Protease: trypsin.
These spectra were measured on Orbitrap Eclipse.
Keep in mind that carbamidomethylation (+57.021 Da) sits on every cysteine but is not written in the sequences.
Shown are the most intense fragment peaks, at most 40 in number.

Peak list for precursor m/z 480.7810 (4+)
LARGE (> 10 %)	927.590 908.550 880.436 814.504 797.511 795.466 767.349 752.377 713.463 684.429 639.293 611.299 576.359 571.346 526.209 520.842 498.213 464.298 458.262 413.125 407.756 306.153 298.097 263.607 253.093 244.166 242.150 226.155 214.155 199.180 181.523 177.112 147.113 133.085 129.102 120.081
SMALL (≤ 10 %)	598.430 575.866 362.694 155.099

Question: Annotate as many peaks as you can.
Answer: 147.113: y1 +K; 244.166: y2 +P; 598.430: y5 +KLI; 713.463: y6 +D; 814.504: y7 +T; 407.756: y7++; 927.590: y8 +L; 464.298: y8++; 520.842: y9++ +L; 526.209: b4; 263.607: b4++; 639.293: b5 +I; 752.377: b6 +L; 880.436: b7 +Q; 129.102: y1-H2O; 226.155: y2-H2O; 575.866: y10-H2O++; 576.359: y10-NH3++; 498.213: a4; 611.299: a5; 214.155: int. LQ-CO; 242.150: int. LQ; 253.093: int. HD; 298.097: int. CH; 413.125: int. CHD; 458.262: int. LTDK

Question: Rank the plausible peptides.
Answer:
1. ICHDILQLLTDKLIPK	firm, 99%

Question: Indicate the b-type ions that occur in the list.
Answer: b4, b5, b6 and b7.